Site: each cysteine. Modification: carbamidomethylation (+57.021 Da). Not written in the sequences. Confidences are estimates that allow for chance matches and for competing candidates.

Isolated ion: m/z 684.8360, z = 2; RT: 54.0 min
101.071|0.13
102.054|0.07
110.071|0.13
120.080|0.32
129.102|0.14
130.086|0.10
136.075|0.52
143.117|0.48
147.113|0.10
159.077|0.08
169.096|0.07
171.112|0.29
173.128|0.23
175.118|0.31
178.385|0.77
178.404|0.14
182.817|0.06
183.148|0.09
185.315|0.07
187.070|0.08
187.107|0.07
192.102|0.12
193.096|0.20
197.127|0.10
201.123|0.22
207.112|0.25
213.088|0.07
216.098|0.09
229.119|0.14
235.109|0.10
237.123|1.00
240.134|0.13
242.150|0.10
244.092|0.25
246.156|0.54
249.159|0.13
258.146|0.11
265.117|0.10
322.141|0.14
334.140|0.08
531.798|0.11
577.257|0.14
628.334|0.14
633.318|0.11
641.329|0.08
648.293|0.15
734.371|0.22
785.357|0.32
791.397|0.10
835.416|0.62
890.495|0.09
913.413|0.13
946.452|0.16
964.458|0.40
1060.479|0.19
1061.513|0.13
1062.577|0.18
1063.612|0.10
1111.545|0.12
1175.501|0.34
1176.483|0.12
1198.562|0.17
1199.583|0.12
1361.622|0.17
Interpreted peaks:
175.118 → y1
633.318 → y5
734.371 → y6
835.416 → y7
964.458 → y8
1111.545 → y9
1198.562 → y10
171.112 → b2
258.146 → b3
946.452 → y8-H2O
240.134 → b3-H2O
143.117 → a2
102.054 → E immonium
120.080 → F immonium
Proposed peptide: GLSFETTEESLR, near certain
Modifications: none | Precursor mass error: +0.4 ppm | Protein match: Heterogeneous nuclear ribonucleoproteins A2/B1 (HNRNPA2B1, P22626) | Measured neutral mass: 1367.657 Da | Termini: one end was not made by the enzyme | Stretches of unproven order: G1-L2, E8-L11

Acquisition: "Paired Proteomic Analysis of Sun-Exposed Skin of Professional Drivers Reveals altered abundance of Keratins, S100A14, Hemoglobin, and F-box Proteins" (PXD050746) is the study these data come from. Sampled organism(s): Homo sapiens. The sample: material: facial skin (microdermabrasion sample). Digestion was done with trypsin. The fragmentation method was HCD, and the measurements were made on Orbitrap Fusion Lumos.